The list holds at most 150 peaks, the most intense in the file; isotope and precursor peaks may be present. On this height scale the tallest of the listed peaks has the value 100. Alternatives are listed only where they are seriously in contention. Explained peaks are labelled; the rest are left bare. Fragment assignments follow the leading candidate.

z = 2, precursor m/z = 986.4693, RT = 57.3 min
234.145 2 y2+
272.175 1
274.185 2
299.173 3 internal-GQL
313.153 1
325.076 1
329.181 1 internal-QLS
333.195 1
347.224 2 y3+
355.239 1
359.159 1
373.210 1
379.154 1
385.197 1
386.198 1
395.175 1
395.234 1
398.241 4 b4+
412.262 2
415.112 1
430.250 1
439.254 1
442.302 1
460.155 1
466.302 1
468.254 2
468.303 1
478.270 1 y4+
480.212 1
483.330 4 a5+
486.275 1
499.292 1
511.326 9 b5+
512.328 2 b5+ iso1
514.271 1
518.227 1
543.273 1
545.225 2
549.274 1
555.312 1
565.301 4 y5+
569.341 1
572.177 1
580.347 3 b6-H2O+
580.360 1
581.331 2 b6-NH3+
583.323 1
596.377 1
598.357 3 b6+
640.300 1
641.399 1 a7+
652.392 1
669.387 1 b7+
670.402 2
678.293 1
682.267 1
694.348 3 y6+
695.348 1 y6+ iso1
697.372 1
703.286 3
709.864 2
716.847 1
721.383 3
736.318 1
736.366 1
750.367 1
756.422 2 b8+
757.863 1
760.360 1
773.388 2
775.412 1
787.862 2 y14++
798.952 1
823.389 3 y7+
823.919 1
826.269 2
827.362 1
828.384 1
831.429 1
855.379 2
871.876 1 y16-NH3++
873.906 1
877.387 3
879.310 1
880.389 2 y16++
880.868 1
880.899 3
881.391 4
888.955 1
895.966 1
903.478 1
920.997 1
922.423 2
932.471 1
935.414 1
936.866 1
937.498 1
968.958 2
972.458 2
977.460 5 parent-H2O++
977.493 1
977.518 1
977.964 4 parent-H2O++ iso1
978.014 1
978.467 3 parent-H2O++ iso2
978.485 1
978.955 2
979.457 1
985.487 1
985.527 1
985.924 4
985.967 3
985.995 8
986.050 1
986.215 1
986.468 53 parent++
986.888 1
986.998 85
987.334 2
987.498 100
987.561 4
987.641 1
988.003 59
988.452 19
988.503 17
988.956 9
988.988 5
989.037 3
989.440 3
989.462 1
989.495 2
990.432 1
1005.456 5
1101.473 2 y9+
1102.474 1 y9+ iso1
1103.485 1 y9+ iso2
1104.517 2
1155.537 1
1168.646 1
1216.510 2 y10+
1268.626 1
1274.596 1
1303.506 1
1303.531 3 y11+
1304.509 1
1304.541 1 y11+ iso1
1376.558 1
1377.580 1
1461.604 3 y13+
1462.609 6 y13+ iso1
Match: LVGQLSASDDYEESMISK
Reliability: secure, 99%
Mods: none
Calculated mass: 1970.9143 Da
Share of listed intensity explained: 23%
Cleavages seen: 13 of 17
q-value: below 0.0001
Residues whose order the peaks leave open: L1-V2, G3-Q4, D10-Y11, S17-K18

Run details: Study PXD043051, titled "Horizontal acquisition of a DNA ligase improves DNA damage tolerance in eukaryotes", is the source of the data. Source species: Adineta vaga. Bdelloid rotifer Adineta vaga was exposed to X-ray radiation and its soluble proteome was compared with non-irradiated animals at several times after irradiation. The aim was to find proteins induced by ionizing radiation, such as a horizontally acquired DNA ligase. Sample conditions: material: whole animal soluble protein extract. The protease used was trypsin. Instrument: timsTOF Pro.